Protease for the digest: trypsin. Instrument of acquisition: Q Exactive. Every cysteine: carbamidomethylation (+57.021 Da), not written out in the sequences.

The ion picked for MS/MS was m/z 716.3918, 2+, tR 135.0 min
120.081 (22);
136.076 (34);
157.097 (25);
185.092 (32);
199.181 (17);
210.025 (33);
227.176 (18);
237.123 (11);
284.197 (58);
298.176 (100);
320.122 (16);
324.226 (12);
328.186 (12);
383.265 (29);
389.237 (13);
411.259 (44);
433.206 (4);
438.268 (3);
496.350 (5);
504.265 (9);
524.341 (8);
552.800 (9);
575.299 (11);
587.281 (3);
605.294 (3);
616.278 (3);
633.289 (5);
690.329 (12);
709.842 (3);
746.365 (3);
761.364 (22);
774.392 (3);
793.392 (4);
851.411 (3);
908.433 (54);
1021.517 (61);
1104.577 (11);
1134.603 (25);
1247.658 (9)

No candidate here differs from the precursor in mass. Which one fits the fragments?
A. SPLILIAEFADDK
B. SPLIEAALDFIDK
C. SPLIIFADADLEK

The peptide is SPLIIFADADLEK (C). Matched b and y ions per candidate: 7 for A, 5 for B and 12 for C.

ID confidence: 99%
Explained peaks:
389.237 → y3+ +LEK
504.265 → y4+ +D
575.299 → y5+ +A
690.329 → y6+ +D
761.364 → y7+ +A
908.433 → y8+ +F
1021.517 → y9+ +I
1134.603 → y10+ +I
185.092 → b2+ +SP
298.176 → b3+ +L
411.259 → b4+ +I
524.341 → b5+ +I
157.097 → a2+
383.265 → a4+
496.350 → a5+
199.181 → int(LI-CO)
227.176 → int(LI)
324.226 → int(PLI)
120.081 → imm F